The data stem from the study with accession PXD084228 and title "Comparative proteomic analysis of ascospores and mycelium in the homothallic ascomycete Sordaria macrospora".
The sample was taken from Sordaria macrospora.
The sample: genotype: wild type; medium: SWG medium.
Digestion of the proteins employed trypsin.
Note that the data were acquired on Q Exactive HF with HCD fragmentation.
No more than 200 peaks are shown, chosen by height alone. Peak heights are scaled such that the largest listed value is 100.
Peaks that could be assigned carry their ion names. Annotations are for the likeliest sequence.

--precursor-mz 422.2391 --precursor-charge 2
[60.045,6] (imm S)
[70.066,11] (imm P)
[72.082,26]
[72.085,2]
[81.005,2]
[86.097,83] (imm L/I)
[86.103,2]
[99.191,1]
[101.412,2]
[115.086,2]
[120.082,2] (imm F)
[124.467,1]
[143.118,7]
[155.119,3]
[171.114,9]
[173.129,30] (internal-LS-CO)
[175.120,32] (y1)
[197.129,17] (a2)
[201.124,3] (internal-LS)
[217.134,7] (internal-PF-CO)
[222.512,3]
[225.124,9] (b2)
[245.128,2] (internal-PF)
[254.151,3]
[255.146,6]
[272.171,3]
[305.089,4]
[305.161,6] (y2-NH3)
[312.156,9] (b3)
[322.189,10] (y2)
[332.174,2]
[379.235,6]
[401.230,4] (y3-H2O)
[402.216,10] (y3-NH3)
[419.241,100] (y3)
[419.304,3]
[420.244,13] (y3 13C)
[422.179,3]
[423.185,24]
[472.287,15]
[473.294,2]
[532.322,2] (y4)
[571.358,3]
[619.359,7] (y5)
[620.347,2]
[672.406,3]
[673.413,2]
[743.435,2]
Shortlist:
  [Gln->pyro-Glu]-QLSLPFR | 0.99
Mods: cyclisation to pyroglutamate on the N-terminus
Formula: C40H62N10O10
Calculated mass: 842.4650 Da
Error: -1.6 ppm
Explained intensity: 72%
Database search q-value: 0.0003
Taxon: Sordaria macrospora